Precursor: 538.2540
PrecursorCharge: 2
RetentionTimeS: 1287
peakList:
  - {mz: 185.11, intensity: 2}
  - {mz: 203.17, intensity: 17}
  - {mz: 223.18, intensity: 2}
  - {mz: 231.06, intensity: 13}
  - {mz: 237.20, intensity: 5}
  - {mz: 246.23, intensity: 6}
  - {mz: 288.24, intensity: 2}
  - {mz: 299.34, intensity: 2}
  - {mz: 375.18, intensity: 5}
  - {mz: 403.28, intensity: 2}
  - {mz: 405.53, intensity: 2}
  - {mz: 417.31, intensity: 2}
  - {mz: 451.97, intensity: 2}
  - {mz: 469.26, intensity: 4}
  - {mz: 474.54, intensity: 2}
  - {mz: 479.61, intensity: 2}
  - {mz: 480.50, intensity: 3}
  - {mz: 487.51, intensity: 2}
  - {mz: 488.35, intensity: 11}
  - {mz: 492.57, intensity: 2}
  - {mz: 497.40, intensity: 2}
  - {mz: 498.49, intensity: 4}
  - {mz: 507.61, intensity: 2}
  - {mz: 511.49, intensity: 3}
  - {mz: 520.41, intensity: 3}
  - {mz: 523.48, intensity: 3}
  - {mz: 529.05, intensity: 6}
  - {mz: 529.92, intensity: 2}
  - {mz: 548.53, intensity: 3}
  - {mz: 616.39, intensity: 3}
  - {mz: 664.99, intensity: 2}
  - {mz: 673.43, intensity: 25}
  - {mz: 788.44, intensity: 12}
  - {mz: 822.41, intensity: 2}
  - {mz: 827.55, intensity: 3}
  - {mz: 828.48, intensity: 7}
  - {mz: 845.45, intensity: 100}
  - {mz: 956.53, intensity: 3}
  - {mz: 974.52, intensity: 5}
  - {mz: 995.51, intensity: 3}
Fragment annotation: 845.45: y8 | 673.43: y6 | 203.17: a2 | 231.06: b2 | 788.44: y7 | 488.35: y4 | 828.48: y8-NH3 | 246.23: y2 | 974.52: y9 | 616.39: y5 | 827.55: y8-H2O | 956.53: y9-H2O | 288.24: b3 | 403.28: b4
Possible peptides:
* TEGDGQLEAR | 0.99
PTMs: none
Calculated monoisotopic mass: 1074.4942 Da
Mass error: -0.7 ppm
Explained intensity: 75%
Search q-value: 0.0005
Neutral mass: 1074.493 Da

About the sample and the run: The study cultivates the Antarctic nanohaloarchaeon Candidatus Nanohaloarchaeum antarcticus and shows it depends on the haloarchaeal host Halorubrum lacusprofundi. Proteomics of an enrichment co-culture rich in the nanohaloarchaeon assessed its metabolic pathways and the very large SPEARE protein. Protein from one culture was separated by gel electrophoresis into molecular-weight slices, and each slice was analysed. Sample details: run type: fraction series; organism: Candidatus Nanohaloarchaeum antarcticus with Halorubrum lacusprofundi (enrichment co-culture); material: cells (whole cell protein extract); extract: SDS-PAGE gel slice, in-gel trypsin digest; fraction: gel slice 175-315 kDa. Proteins were cut into peptides with trypsin. Instrument | Orbitrap Fusion Lumos. Fragments were measured at unit resolution, so match them within 0.5 m/z.